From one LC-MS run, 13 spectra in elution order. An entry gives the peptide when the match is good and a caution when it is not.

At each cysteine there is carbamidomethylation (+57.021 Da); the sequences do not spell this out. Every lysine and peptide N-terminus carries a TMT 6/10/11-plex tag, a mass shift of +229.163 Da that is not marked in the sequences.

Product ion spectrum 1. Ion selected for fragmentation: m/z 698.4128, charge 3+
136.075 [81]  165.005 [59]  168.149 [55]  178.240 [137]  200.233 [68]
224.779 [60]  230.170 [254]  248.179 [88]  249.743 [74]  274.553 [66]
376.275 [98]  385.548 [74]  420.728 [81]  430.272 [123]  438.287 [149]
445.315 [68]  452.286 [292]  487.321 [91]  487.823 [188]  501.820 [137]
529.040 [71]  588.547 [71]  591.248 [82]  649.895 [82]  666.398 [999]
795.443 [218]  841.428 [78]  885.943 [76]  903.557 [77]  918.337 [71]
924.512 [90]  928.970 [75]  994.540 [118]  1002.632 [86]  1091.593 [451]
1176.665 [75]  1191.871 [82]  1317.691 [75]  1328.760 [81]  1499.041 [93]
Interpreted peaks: 230.170 whole tag; 452.286 b4^2; 501.820 b5^2; 649.895 b9^2; 795.443 y9; 903.557 b4; 994.540 y12; 1002.632 b5; 1091.593 y13
What it could be:
* KNTTVPGAAPAAGVAPGR, tentative

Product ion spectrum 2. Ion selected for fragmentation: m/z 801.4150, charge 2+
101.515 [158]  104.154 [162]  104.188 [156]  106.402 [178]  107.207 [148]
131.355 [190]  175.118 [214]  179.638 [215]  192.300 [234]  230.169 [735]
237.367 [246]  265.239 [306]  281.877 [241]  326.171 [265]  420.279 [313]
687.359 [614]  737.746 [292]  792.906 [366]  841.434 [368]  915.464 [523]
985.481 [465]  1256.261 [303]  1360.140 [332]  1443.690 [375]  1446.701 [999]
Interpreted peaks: 175.118 y1; 230.169 whole tag; 687.359 b6; 792.906 prec-NH3^2; 841.434 b8; 915.464 y9; 985.481 b10
What it could be:
* AGGGNTPGGSPPFTR, good

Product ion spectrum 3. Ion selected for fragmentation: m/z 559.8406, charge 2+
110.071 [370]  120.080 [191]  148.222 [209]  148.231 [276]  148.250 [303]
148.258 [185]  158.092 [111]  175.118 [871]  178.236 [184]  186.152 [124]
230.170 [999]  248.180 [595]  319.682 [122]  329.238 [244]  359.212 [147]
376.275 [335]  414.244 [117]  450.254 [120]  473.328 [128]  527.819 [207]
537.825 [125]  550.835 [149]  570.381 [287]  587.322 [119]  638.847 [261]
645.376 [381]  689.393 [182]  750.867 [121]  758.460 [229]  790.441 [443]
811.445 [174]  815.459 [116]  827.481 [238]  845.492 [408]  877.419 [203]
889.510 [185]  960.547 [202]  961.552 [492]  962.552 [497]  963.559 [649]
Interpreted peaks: 158.092 y1-NH3; 175.118 y1; 230.170 whole tag; 329.238 b1; 550.835 prec-H2O^2; 645.376 b4; 689.393 y6; 758.460 b5; 790.441 y7; 827.481 b6-H2O; 845.492 b6
What it could be:
* VTSQLSVR, firm

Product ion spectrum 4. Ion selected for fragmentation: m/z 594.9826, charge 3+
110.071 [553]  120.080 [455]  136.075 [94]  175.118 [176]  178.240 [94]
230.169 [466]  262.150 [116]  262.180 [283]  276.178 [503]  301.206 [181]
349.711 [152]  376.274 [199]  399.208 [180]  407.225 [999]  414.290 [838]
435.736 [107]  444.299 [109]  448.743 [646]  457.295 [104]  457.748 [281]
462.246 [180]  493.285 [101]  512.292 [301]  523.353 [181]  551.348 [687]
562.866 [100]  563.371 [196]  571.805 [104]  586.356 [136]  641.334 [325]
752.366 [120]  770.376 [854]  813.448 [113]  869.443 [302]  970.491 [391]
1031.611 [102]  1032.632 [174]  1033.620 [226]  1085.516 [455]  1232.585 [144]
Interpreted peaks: 110.071 immonium H; 120.080 immonium F; 175.118 y1; 230.169 whole tag; 262.150 y2; 276.178 b3^2; 301.206 b1; 349.711 b4^2; 399.208 y3; 407.225 b5^2; 414.290 b2; 448.743 b6-H2O^2; 457.748 b6^2; 512.292 y4; 523.353 a3; 551.348 b3; 571.805 b8^2; 641.334 y5; 752.366 y6-H2O; 770.376 y6; 813.448 b5; 869.443 y7; 970.491 y8; 1085.516 y9; 1232.585 y10
What it could be:
* ALHFDTVEEIHSR, firm

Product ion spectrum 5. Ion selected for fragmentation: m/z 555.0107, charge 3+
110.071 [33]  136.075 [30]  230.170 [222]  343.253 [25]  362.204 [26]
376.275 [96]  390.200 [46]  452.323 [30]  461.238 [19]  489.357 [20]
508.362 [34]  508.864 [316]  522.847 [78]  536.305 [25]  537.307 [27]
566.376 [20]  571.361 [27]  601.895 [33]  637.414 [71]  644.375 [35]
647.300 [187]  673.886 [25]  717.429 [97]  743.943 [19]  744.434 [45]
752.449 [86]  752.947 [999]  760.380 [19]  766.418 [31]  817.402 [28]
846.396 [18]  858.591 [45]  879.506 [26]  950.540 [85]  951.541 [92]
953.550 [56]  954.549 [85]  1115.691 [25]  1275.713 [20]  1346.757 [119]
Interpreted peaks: 230.170 whole tag; 362.204 a1; 376.275 y1; 390.200 b1; 452.323 y4^2; 461.238 b2; 508.864 y5^2; 566.376 y6^2; 601.895 y7^2; 637.414 y8^2; 644.375 b8^2; 647.300 b4; 760.380 b5; 817.402 b6
What it could be:
* CAADLGLKK, firm

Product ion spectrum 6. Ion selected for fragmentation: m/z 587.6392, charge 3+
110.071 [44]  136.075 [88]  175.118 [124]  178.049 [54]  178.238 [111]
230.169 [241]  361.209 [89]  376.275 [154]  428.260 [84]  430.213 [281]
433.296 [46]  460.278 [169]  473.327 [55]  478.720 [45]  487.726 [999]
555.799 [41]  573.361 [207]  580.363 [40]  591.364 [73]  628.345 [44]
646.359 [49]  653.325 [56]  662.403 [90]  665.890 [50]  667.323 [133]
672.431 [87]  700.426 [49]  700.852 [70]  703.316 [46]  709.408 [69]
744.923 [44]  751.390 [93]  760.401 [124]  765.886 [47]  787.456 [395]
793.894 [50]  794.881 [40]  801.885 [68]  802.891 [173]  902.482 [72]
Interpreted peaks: 175.118 y1; 230.169 whole tag; 361.209 b1; 428.260 y4; 430.213 y7^2; 460.278 b2; 478.720 y8-H2O^2; 487.726 y8^2; 573.361 b3; 667.323 b9^2; 672.431 b4; 700.852 y12^2; 703.316 y6; 787.456 b5; 793.894 b12^2; 902.482 b6
What it could be:
* MVLVDDRDCPVGR, firm

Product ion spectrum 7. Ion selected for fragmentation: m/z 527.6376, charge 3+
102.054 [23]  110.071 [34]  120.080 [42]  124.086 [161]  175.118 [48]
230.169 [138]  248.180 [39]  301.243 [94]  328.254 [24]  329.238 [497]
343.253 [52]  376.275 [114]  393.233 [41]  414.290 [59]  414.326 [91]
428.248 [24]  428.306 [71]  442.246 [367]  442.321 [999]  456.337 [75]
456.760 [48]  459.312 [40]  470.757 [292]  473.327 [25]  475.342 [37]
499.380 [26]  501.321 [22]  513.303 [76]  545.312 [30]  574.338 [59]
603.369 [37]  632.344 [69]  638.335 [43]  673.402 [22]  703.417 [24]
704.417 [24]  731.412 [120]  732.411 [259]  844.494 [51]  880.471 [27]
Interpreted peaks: 230.169 whole tag; 343.253 b1; 376.275 y1; 459.312 y2-CH4SO; 545.312 b3; 574.338 y3-CH4SO; 632.344 b4; 638.335 y3; 673.402 y4-CH4SO; 703.417 a5; 731.412 b5; 844.494 b6
What it could be:
* ISDSVLVDM[+15.9949]K, good

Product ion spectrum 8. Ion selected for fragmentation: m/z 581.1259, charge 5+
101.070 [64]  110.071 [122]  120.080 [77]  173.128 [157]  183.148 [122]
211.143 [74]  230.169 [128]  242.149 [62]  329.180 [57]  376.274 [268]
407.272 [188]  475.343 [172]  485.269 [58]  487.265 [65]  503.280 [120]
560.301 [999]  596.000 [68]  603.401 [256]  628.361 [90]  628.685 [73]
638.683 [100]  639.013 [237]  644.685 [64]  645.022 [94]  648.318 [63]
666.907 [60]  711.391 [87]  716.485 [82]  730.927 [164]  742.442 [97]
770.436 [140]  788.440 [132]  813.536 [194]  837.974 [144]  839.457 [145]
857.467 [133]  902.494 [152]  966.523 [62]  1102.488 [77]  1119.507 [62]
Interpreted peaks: 101.070 immonium Q; 110.071 immonium H; 183.148 internal PL-CO; 211.143 internal PL; 230.169 whole tag; 242.149 internal LQ; 329.180 internal SLQ; 376.274 y1; 407.272 y5^2; 475.343 y2; 485.269 b2-H2O; 503.280 b2; 560.301 b3; 603.401 y3; 644.685 y14^3; 645.022 y14^3 M+1; 711.391 y16^3; 716.485 y4; 730.927 y10^2; 742.442 a5; 770.436 b5; 788.440 y11^2; 813.536 y5; 837.974 y12^2; 839.457 b6-H2O; 857.467 b6; 902.494 y13^2; 966.523 y14^2
What it could be:
* WSGPLSLQEVDERPQHPLQVK, firm

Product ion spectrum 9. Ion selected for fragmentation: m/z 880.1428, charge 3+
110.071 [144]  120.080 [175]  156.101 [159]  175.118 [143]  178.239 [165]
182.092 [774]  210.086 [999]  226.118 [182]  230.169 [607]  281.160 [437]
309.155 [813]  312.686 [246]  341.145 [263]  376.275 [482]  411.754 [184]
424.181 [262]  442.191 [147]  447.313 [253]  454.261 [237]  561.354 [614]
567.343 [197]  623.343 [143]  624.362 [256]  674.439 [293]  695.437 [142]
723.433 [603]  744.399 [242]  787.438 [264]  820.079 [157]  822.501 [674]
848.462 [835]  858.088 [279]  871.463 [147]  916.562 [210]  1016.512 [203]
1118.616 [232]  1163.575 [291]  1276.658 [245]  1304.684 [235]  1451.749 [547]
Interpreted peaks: 110.071 immonium H; 120.080 immonium F; 175.118 y1; 230.169 whole tag; 312.686 b4^2; 341.145 internal PQD; 411.754 b6^2; 442.191 internal PQDT; 454.261 b2; 567.343 b3; 623.343 b10-H2O^2; 624.362 b4; 695.437 a5; 723.433 b5; 787.438 y7; 822.501 b6; 1016.512 y9; 1163.575 y10; 1276.658 y11
What it could be:
* SHIGVVPQDTVLFNDTVANNIR, good

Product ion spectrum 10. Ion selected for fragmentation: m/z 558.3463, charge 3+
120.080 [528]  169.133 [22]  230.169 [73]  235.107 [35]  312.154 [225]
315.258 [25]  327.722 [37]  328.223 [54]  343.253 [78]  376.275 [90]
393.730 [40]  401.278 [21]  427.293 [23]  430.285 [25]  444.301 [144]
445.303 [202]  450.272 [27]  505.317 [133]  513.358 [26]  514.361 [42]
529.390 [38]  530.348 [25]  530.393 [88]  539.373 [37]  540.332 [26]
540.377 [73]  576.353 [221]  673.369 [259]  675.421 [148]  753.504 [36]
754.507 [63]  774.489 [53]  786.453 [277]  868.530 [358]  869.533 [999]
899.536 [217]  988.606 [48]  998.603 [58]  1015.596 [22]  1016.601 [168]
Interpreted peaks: 230.169 whole tag; 376.275 y1; 430.285 b2; 505.317 y2; 530.348 a3; 540.332 b3-H2O; 576.353 y3; 673.369 b4; 675.421 y4; 774.489 y5; 786.453 b5; 899.536 b6; 998.603 b7
What it could be:
* SLQDLLVVAEK, good

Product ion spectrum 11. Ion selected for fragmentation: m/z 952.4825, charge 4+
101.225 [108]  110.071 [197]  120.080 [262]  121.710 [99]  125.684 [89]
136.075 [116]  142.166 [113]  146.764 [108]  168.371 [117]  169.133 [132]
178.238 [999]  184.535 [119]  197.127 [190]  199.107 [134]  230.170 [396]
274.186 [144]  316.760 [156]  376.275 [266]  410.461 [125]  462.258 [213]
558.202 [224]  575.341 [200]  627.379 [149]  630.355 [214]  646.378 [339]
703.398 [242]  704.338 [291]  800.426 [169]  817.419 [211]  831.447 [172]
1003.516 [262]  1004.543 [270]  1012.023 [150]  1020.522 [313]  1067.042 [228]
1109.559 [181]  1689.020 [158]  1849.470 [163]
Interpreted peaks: 110.071 immonium H; 120.080 immonium F; 230.170 whole tag; 274.186 y2; 462.258 b2; 558.202 internal PSEED; 575.341 b3; 630.355 y5; 646.378 b4; 703.398 b5; 1004.543 y8; 1020.522 b8; 1067.042 b18^2
What it could be:
* MTIAGTTDTPTDITHHPIPSEEDINFILNEVR, good

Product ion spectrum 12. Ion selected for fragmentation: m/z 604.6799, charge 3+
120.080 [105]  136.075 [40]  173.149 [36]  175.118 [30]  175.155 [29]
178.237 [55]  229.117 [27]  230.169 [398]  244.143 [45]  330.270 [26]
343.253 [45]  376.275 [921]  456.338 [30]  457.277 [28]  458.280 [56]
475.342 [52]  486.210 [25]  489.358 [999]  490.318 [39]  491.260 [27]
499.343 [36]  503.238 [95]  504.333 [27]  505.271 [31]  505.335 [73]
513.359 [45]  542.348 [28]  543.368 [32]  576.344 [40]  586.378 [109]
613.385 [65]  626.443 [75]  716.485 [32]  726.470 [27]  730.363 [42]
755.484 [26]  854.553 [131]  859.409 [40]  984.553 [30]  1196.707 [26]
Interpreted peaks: 175.118 y1; 230.169 whole tag; 343.253 b1; 456.338 b2; 486.210 y4-NH3; 503.238 y4; 513.359 b3; 626.443 b4; 730.363 y6; 854.553 b6; 859.409 y7; 1196.707 b9
What it could be:
* LLGILDVENIPCAR, good

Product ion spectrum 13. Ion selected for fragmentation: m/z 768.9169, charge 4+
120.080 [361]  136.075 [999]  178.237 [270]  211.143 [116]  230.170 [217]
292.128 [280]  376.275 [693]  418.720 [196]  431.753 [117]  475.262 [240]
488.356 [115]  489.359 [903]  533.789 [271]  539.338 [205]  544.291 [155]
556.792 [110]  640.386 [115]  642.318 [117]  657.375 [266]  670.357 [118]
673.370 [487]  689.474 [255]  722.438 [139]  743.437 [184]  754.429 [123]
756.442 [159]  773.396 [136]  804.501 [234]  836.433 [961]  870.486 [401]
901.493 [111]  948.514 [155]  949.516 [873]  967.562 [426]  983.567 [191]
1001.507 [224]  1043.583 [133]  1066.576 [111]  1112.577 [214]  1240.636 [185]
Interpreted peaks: 120.080 immonium F; 136.075 immonium Y; 230.170 whole tag; 376.275 y1; 539.338 y2; 544.291 b3; 640.386 y3; 657.375 b4; 754.429 y4; 756.442 b5; 870.486 b6; 901.493 y5; 983.567 b7; 1240.636 y9-NH3
What it could be:
* GQELVNIYCPIVISDAGLFNTYK, good

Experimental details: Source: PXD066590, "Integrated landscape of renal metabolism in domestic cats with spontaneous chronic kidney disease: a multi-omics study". The specimen is from Felis catus. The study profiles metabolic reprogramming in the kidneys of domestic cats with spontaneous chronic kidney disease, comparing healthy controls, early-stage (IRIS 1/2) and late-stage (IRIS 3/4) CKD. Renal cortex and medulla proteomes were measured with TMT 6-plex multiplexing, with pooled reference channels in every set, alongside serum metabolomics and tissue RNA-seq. The sample: material: kidney cortex. Enzymatic digestion was performed using trypsin. Acquired on Orbitrap Fusion Lumos.